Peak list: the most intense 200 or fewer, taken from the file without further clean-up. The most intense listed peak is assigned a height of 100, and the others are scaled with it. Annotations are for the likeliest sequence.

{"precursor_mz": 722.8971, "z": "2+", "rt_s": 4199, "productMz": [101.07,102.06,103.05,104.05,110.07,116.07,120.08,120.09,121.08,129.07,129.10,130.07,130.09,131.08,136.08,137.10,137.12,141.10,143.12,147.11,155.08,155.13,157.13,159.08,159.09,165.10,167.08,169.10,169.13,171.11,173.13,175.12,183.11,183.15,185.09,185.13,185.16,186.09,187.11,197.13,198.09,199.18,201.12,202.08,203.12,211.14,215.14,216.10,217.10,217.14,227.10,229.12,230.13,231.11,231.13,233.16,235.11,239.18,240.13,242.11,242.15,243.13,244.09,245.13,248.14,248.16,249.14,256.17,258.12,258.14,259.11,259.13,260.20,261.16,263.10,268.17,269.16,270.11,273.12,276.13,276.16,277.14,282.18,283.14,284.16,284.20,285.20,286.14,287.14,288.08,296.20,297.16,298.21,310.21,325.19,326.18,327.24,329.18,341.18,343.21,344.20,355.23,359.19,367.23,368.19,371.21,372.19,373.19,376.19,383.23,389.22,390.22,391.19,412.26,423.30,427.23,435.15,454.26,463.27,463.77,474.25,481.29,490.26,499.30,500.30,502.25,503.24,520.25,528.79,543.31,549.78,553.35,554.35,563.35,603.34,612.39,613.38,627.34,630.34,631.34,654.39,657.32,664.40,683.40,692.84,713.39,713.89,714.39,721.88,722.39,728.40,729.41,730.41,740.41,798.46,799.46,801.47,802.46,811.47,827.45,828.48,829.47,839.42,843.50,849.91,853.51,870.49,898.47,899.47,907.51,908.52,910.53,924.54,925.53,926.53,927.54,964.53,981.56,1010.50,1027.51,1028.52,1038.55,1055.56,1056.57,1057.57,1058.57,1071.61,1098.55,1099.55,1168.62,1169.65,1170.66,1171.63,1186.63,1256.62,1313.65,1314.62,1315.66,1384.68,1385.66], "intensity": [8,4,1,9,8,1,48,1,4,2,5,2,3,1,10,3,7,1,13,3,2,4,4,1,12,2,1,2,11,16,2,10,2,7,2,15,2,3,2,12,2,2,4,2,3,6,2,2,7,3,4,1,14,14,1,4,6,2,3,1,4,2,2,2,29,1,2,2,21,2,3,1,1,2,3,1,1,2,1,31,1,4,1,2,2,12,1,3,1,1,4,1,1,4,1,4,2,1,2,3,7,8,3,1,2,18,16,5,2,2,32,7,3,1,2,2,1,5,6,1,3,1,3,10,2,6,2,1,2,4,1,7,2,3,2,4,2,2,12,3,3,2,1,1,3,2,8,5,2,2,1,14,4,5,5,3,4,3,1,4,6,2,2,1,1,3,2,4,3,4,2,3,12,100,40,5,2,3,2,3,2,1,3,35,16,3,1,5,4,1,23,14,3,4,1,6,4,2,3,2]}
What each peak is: [(101.07, "a1"), (104.05, "imm(M)"), (120.08, "imm(F)"), (121.08, "imm(F) iso1"), (131.08, "internal SA-CO"), (159.08, "internal SA"), (169.10, "internal VS-H2O"), (169.13, "internal PV-CO"), (173.13, "internal IS-CO"), (183.11, "internal IS-H2O"), (185.13, "y1"), (187.11, "internal VS"), (197.13, "internal PV"), (201.12, "internal IS"), (217.14, "internal IM-CO"), (233.16, "internal FI-CO"), (240.13, "internal VSA-H2O"), (245.13, "internal IM"), (248.14, "a2"), (249.14, "a2 iso1"), (258.12, "b2-H2O"), (258.14, "internal VSA"), (259.11, "b2-NH3"), (259.13, "b2-H2O iso1"), (261.16, "internal FI"), (276.13, "b2"), (277.14, "b2 iso1"), (296.20, "internal PVV"), (341.18, "y3-H2O"), (359.19, "y3"), (371.21, "b3-H2O"), (372.19, "b3-NH3"), (373.19, "b3-NH3 iso1"), (383.23, "internal PVVS"), (389.22, "b3"), (390.22, "b3 iso1"), (454.26, "y4-H2O"), (463.27, "y9++"), (463.77, "y9++ iso1"), (502.25, "b4-H2O"), (520.25, "b4"), (528.79, "y10++"), (543.31, "y5"), (630.34, "y6"), (631.34, "y6 iso1"), (713.89, "precursor-H2O++"), (714.39, "precursor-H2O++ iso1"), (729.41, "y7"), (730.41, "y7 iso1"), (828.48, "y8"), (829.47, "y8 iso1"), (925.53, "y9"), (926.53, "y9 iso1"), (927.54, "y9 iso2"), (1056.57, "y10"), (1057.57, "y10 iso1"), (1058.57, "y10 iso2"), (1169.65, "y11"), (1170.66, "y11 iso1")]
Match: QFIMPVVSAISSR(+10.01)
How sure: 0.99
Modified residues: a heavy SILAC label on R13; Share of listed intensity explained: 57%; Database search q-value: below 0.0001

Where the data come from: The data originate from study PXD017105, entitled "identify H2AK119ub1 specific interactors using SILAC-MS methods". The sample comes from Homo sapiens. Recorded for this sample: strain: HEK293T; material: nuclear extract pull-down; extract: mononucleosome pull-down, in-gel digest; bait: H2AK119ub1 mononucleosome and unmodified H2A mononucleosome mixed. Cleaved with trypsin. Spectra were acquired by HCD fragmentation; the instrument was Q Exactive.